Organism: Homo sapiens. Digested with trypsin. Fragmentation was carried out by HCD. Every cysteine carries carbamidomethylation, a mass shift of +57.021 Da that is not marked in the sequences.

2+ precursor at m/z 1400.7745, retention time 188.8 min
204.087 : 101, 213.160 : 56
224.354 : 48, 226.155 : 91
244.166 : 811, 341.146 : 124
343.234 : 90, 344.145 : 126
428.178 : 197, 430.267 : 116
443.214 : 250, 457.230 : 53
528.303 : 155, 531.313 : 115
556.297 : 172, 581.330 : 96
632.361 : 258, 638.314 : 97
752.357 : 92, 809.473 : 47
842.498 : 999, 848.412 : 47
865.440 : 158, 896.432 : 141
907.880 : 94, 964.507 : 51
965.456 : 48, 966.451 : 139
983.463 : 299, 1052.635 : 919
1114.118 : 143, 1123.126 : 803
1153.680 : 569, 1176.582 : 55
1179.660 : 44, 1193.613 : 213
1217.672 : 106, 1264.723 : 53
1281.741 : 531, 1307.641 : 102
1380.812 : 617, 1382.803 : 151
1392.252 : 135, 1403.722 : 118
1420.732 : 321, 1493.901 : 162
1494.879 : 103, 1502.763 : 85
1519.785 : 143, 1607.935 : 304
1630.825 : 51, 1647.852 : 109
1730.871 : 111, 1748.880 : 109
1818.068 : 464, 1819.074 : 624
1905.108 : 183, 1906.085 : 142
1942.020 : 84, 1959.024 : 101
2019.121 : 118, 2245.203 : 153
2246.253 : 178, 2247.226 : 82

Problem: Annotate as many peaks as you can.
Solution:
- 213.16: b2
- 226.16: y2-H2O
- 244.17: y2
- 341.15: internal-PEN
- 343.23: y3
- 344.15: internal-LDD
- 428.18: internal-PENS
- 430.27: y4
- 443.21: b4
- 457.23: internal-LDDL
- 528.30: a5
- 531.31: y5
- 556.30: b5
- 632.36: y6
- 638.31: internal-PENSPI
- 842.50: y8
- 896.43: b8
- 965.46: b9-H2O
- 966.45: b9-NH3
- 983.46: b9
- 1052.64: y10
- 1114.12: y21-H2O++
- 1123.13: y21++
- 1153.68: y11
- 1176.58: b11-NH3
- 1179.66: y22++
- 1193.61: b11
- 1264.72: y12-NH3
- 1281.74: y12
- 1307.64: b12
- 1380.81: y13
- 1392.25: parent-NH3++
- 1403.72: b13-NH3
- 1420.73: b13
- 1493.90: y14
- 1502.76: b14-NH3
- 1519.79: b14
- 1607.94: y15
- 1630.83: b15-NH3
- 1647.85: b15
- 1730.87: b16-H2O
- 1748.88: b16
- 1818.07: y17
- 1819.07: y17 iso1
- 1905.11: y18
- 1942.02: b18-NH3
- 1959.02: b18
- 2019.12: y19

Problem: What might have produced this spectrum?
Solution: VLDDLPENSPINIVQTPIPITTSVPK [0.99]

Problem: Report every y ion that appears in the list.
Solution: y2, y3, y4, y5, y6, y8, y10, y11, y12, y13, y14, y15, y17, y18, y19, y21 and y22.

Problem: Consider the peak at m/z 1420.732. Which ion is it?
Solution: Assignment for m/z 1420.732: b13, i.e. the first 13 residues (VLDDLPENSPINI), charge 1+.

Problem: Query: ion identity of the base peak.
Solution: The signal at m/z 842.498 corresponds to y8, namely the last 8 residues (PITTSVPK), charge 1+.

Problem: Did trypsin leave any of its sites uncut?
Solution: No, none.